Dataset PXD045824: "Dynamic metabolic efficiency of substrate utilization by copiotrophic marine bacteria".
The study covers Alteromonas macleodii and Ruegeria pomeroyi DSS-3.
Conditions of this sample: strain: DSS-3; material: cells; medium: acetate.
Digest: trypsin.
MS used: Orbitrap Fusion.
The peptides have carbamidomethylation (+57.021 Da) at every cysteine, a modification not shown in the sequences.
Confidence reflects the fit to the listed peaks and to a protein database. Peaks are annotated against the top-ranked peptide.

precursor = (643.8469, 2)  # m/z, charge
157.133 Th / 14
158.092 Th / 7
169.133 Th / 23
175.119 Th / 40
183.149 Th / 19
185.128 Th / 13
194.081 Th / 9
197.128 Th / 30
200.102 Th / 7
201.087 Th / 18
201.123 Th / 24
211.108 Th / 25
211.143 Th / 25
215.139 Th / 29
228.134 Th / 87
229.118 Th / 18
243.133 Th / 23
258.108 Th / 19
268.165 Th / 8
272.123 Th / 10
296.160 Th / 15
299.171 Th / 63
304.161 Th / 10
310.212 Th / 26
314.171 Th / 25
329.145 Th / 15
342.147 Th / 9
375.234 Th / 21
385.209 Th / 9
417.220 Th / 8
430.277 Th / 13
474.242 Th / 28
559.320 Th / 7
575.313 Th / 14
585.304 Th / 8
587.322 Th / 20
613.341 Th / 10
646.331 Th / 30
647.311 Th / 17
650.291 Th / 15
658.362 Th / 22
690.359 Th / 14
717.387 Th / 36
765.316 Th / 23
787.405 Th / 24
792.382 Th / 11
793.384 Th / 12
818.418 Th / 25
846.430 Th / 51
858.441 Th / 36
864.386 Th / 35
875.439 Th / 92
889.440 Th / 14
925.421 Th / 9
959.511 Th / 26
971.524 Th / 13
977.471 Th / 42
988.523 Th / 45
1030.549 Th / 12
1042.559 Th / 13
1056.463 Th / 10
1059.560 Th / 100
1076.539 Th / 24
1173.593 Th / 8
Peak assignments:
y1 +R	175.119
y4 +AAL	430.277
y5 +E	559.320
y6 +M	690.359
y8 +GA	818.418
y9 +G	875.439
y10 +L	988.523
y11 +A	1059.560
b2 +VQ	228.134
b3 +A	299.171
y1-NH3	158.092
y12-H2O²⁺	585.304
b2-NH3	211.108
internal-EAA	272.123
internal-EAAL	385.209
Top hit: VQALGGAMEAALR (99%)
Modified residues: none
Chemical formula: C54H95N17O17S
Calculated mass: 1285.6813 Da
Error: -1.6 ppm
Intensity explained: 36%
Precursor neutral mass: 1285.679 Da
Looks chimeric with: LPVLVDCDSLR [z=2] - b2 211.143, b3 310.212, y3 375.234, y5 650.291, y6 765.316, y7 864.386, y8 977.471, y9 1076.539, y10 1173.593